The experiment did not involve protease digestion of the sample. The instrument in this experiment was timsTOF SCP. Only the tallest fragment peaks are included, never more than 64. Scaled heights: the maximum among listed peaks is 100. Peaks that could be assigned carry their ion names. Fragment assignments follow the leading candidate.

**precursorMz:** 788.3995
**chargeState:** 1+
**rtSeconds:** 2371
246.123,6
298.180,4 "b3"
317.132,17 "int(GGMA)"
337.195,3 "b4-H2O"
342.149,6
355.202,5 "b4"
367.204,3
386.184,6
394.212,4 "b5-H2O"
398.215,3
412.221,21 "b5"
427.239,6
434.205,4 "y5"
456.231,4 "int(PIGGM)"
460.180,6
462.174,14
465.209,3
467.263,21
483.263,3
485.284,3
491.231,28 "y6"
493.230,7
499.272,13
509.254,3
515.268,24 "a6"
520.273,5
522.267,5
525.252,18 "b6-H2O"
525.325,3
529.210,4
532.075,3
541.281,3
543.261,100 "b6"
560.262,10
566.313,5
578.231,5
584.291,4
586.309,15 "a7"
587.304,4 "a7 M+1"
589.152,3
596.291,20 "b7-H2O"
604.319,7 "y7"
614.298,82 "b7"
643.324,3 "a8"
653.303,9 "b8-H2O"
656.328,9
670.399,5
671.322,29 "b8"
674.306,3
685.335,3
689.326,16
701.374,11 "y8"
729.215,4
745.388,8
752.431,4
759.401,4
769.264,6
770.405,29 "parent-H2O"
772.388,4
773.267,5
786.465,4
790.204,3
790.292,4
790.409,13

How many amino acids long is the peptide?
Residue count: 9.

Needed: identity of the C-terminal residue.
That is valine (V).

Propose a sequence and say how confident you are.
{"SPIGGMAGV": 0.99}